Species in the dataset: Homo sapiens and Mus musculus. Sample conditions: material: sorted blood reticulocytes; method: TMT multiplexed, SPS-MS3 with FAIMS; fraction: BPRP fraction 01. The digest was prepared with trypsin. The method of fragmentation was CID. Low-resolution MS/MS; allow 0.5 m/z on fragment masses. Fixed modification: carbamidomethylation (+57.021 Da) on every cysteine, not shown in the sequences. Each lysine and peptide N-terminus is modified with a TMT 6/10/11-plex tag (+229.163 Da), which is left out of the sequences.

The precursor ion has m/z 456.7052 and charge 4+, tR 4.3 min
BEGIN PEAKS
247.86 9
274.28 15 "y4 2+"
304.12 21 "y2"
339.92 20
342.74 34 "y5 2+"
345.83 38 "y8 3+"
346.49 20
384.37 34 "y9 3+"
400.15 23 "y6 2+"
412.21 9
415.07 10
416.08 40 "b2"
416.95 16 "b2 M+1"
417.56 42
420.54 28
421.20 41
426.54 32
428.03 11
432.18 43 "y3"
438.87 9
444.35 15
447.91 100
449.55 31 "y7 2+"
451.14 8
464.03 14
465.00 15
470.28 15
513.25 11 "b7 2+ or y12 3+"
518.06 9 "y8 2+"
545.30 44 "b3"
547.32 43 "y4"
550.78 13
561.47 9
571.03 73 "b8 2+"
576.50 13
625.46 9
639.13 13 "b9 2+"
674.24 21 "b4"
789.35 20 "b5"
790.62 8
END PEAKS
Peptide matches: {"GEEEDHVDHDQER": "almost certain"}
Modifications: only the fixed ones | Molecular formula: C70[13C]4H111N22[15N]O31 | Theoretical neutral mass: 1822.7921 Da | Bonds covered: 10 of 12 | From protein: AP-3 complex subunit delta-1 (Ap3d1, O54774) | Residues: 903-915 | Protein's organism: Mus musculus | Neutral mass: 1822.792 Da | Order not fixed by the main ion series: G1-E2, E12-R13